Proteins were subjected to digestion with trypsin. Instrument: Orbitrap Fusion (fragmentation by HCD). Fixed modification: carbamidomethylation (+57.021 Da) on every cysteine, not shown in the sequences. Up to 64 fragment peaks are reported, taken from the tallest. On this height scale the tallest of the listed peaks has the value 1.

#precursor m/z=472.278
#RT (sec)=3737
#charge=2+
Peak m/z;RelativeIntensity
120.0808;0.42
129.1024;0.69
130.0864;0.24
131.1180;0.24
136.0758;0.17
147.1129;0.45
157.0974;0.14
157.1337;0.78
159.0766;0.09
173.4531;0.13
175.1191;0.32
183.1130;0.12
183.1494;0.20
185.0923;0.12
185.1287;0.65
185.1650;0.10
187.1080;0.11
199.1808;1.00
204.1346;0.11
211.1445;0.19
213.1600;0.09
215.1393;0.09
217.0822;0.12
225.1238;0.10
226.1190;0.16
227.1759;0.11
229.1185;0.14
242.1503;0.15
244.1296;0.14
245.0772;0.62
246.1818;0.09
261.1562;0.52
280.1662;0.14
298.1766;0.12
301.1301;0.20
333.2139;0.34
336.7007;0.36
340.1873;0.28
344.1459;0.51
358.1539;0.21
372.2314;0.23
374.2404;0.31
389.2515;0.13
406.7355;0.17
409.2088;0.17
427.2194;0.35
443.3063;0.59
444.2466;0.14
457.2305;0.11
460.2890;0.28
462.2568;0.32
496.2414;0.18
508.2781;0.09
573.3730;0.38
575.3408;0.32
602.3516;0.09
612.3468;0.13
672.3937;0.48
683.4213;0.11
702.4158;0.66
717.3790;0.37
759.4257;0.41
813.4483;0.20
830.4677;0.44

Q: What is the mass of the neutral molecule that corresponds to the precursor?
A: The expression (m/z − 1.00728) × 2 evaluates to 942.541 Da.

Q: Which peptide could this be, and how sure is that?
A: LASPLESVK, 99%

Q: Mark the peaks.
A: {"157.1337": "a2+", "129.1024": "y1-H2O+", "185.1287": "b2+", "672.3937": "y6+", "147.1129": "y1+", "830.4677": "y8+", "759.4257": "y7+", "336.7007": "y6++", "427.2194": "int SPLE", "333.2139": "y3+", "575.3408": "y5+", "462.2568": "y4+", "340.1873": "int PLE", "130.0864": "y1-NH3+", "280.1662": "int SPL-H2O", "444.2466": "y4-H2O+", "298.1766": "int SPL", "246.1818": "y2+"}
Likely interfering peptide: IQELALTR, 2+, precursor 472.28. Ions: y1+ 175.1191, b2+ 242.1503, y3+ 389.2515, y4+ 460.2890, y5+ 573.3730, y6+ 702.4158